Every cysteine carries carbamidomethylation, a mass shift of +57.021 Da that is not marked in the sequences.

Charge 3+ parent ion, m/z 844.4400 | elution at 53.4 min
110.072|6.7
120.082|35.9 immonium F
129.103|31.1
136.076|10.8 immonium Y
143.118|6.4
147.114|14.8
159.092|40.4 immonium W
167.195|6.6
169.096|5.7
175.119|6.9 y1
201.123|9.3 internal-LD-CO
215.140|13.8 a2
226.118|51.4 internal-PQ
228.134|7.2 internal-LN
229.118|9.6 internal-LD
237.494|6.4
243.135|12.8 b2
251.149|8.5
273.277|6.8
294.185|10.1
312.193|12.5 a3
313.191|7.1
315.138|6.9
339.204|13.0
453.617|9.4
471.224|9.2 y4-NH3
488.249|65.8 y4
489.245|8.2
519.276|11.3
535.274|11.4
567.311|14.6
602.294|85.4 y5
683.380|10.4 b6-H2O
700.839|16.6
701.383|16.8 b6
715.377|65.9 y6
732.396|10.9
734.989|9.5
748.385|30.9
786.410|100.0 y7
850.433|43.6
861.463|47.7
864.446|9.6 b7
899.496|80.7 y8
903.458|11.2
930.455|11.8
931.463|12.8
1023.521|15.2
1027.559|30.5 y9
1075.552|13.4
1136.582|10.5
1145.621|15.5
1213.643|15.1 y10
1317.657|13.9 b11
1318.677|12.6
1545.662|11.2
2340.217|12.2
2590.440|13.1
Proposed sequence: IEPLTFYLDPQWQLALNPSER isolated at M+1 (0.90)
Mods: none; Source protein: Ectonucleotide pyrophosphatase/phosphodiesterase family member 1 (ENPP1, P22413); Location: 507-527; Measured neutral mass: 2530.298 Da (M+1 peak)

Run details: The sample analysed here came from Homo sapiens. Digestion: trypsin. Fragmentation method: HCD.